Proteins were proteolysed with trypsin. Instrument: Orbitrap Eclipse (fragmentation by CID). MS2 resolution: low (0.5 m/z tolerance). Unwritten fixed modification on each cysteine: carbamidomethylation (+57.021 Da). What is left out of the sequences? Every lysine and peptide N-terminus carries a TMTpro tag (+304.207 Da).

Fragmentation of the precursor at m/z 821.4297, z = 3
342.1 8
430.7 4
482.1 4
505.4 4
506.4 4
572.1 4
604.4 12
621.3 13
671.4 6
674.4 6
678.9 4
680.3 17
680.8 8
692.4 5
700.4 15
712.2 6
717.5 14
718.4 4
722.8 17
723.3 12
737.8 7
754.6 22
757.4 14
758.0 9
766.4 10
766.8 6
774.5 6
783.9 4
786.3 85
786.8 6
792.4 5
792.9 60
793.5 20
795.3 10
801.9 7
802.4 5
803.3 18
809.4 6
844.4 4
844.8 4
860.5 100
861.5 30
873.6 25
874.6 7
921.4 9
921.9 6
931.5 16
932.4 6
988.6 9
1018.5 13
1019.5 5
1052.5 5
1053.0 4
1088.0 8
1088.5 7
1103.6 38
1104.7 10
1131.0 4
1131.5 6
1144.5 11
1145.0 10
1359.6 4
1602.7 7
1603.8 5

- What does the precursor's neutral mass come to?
  It is 2461.267 Da, since (m/z − 1.00728) × 3 gives that value.

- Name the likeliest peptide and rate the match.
  TVVLGVDDPDESAPAADFALR
Conf.: 0.99
Other possibilities: none in contention

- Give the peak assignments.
  430.7 -> y8^2, 505.4 -> b2, 604.4 -> b3, 621.3 -> y5, 671.4 -> y13-H2O^2, 674.4 -> y6-H2O, 680.3 -> y13^2, 692.4 -> y6, 717.5 -> b4, 718.4 -> b4 isotope, 722.8 -> b11^2, 737.8 -> y14^2, 757.4 -> b12-H2O^2, 766.4 -> b12^2, 774.5 -> b5, 786.3 -> y15-H2O^2, 792.9 -> b13-H2O^2, 795.3 -> y15^2, 801.9 -> b13^2, 844.8 -> y16^2, 860.5 -> y8, 861.5 -> y8 isotope, 873.6 -> b6 or y17^2, 931.5 -> y9, 932.4 -> y9 isotope, 988.6 -> b7, 1018.5 -> y10, 1019.5 -> y10 isotope, 1052.5 -> b18^2, 1088.0 -> b19^2, 1103.6 -> b8, 1104.7 -> b8 isotope, 1144.5 -> b20^2, 1359.6 -> y13, 1602.7 -> b13, 1603.8 -> b13 isotope